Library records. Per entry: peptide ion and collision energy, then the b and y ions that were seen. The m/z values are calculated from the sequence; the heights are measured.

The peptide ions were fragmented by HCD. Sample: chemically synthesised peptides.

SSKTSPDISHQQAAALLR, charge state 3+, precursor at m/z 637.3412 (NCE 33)
175.071	6	b2
175.119	20	y1
288.203	6	y2
303.166	11	b3
401.287	7	y3
404.214	16	b4
435.761	2	y8^2
452.225	1	b9^2
472.324	11	y4
491.246	8	b5
504.291	24	y9^2
520.754	2	b10^2
543.361	18	y5
547.807	19	y10^2
584.783	5	b11^2
604.349	21	y11^2
614.398	32	y6
648.813	2	b12^2
661.862	10	y12^2
684.331	2	b13^2
703.326	5	b7
710.389	100	y13^2
719.850	2	b14^2
742.457	47	y7
753.905	61	y14^2
755.368	4	b15^2
804.429	56	y15^2
816.410	4	b8
868.476	10	y16^2
870.516	46	y8
903.442	5	b9
1007.574	21	y9
1040.501	3	b10
1094.607	28	y10
1207.691	5	y11
1322.718	3	y12
1419.770	4	y13

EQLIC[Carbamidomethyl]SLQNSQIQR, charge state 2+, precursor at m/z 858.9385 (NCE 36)
175.119	17	y1
258.108	81	b2
303.178	15	y2
371.193	37	b3
416.262	10	y3
484.277	1	b4
544.320	8	y4
631.352	17	y5
745.395	26	y6
873.454	38	y7
986.538	25	y8
1073.570	52	y9
1233.600	100	y10
1346.685	28	y11
1459.769	12	y12

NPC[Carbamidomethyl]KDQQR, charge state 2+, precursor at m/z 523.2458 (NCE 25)
175.119	12	y1
212.103	4	b2
303.178	5	y2
372.134	6	b3
417.698	40	y6^2
431.236	17	y3
466.224	100	y7^2
546.263	29	y4
615.255	7	b5
674.358	21	y5
834.389	15	y6

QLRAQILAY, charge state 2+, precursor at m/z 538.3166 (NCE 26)
182.081	71	y1
242.150	2	b2
253.118	83	y2
299.177	7	b5^2
355.719	51	b6^2
366.202	8	y3
412.261	63	b7^2
447.780	39	b8^2
469.288	3	b4
479.286	2	y4
597.347	23	b5
607.345	1	y5
710.431	91	b6
823.515	100	b7
834.483	4	y7
894.552	61	b8
947.567	1	y8

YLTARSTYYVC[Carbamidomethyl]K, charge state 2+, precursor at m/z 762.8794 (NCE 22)
147.113	22	y1
277.155	7	b2
307.143	100	y2
378.202	3	b3
406.212	23	y3
560.277	9	b9^2
569.275	16	y4
605.341	4	b5
609.811	9	b10^2
624.806	12	y10^2
681.348	6	y11^2
689.827	6	b11^2
732.339	8	y5
793.420	5	b7
920.418	4	y7
956.484	17	b8
1119.547	29	b9
1218.615	79	b10
1248.604	7	y10
1378.646	23	b11

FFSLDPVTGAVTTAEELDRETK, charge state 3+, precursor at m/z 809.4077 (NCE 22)
147.113	2	y1
248.160	3	y2
295.144	84	b2
382.176	39	b3
495.260	7	b4
533.304	3	y4
610.287	48	b5
707.340	3	b6
760.384	11	y14^2
860.442	7	y16^2
908.968	100	y17^2
966.481	49	y18^2
1023.023	17	y19^2
1066.540	64	y20^2
1090.537	3	y9
1140.074	4	y21^2
1140.555	10	b21^2

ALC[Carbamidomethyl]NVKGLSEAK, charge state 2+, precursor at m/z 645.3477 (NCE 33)
147.113	43	y1
185.128	26	b2
218.150	76	y2
345.159	26	b3
347.193	5	y3
434.225	31	y4
459.202	15	b4
473.272	7	y9^2
547.309	6	y5
553.287	100	y10^2
558.270	23	b5
604.330	58	y6
609.829	30	y11^2
686.365	3	b6
732.425	62	y7
743.387	8	b7
831.493	20	y8
943.503	3	b9
945.536	33	y9
1072.546	13	b10
1105.567	32	y10
1143.583	6	b11

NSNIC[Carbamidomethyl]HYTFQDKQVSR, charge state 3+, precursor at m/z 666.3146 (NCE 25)
175.119	6	y1
202.082	32	b2
262.151	4	y2
309.190	18	y5^2
316.125	13	b3
361.219	6	y3
429.209	17	b4
489.278	7	y4
504.267	9	y8^2
554.791	11	y9^2
617.373	6	y5
636.323	14	y10^2
704.852	28	y11^2
732.400	9	y6
784.867	100	y12^2
841.409	40	y13^2
860.458	10	y7
889.362	7	b7
898.431	56	y14^2
941.947	10	y15^2
1007.527	4	y8
1108.575	6	y9
1137.478	4	b9

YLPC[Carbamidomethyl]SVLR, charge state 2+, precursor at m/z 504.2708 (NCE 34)
175.119	7	y1
277.155	6	b2
288.203	2	y2
317.671	1	y5^2
366.197	68	y6^2
387.271	2	y3
422.739	1	y7^2
474.303	24	y4
634.334	38	y5
731.387	100	y6
844.471	1	y7

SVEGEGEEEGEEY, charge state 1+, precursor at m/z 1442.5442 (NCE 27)
182.081	3	y1
187.108	5	b2
311.124	7	y2
316.150	4	b3
497.188	5	y4
559.236	12	b6
626.230	17	y5
688.278	41	b7
755.273	29	y6
817.321	76	b8
884.316	7	y7
941.337	29	y8
946.364	100	b9
1003.385	27	b10
1070.380	7	y9
1127.401	48	y10
1132.428	54	b11
1256.444	29	y11
1261.470	41	b12

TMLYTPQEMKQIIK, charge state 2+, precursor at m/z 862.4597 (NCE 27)
147.113	14	y1
233.095	37	b2
260.197	8	y2
346.180	31	b3
509.243	6	b4
557.818	18	y9^2
608.342	29	y10^2
610.291	6	b5
629.434	5	y5
676.323	4	b11^2
689.874	20	y11^2
746.416	39	y12^2
1114.629	100	y9
1215.677	27	y10
1378.740	20	y11
1491.824	6	y12

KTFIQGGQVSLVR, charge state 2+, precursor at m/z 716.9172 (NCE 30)
175.119	24	y1
230.150	18	b2
274.187	5	y2
377.218	11	b3
474.303	13	y4
490.302	17	b4
573.372	6	y5
602.346	5	y11^2
618.361	7	b5
701.430	5	y6
732.404	3	b7
758.452	19	y7
815.473	100	y8
943.532	98	y9
959.531	3	b9
1056.616	42	y10
1159.647	4	b11
1203.684	52	y11
1258.715	4	b12
1304.732	31	y12

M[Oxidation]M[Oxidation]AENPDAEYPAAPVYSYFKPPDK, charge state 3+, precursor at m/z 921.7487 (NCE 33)
147.113	4	y1
262.140	2	y2
295.078	28	b2
359.193	12	y3
366.115	10	b3
456.245	100	y4
495.158	15	b4
572.787	4	y9^2
584.340	15	y5
609.201	35	b5
670.848	17	y11^2
706.366	6	y12^2
731.409	10	y6
790.411	8	y14^2
821.280	11	b7
871.943	3	y15^2
892.318	12	b8
894.472	9	y7
981.504	16	y8
1021.360	33	b9
1144.567	19	y9
1184.423	15	b10
1243.636	6	y10
1340.688	37	y11
1411.726	4	y12
1423.550	2	b13
1482.763	4	y13
1579.816	18	y14

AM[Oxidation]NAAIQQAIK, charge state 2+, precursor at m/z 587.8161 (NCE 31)
147.113	35	y1
219.080	35	b2
260.197	10	y2
331.234	7	y3
333.123	30	b3
404.160	26	b4
459.293	8	y4
475.197	9	b5
552.298	13	y10^2
700.435	38	y6
771.472	63	y7
842.509	29	y8
956.552	100	y9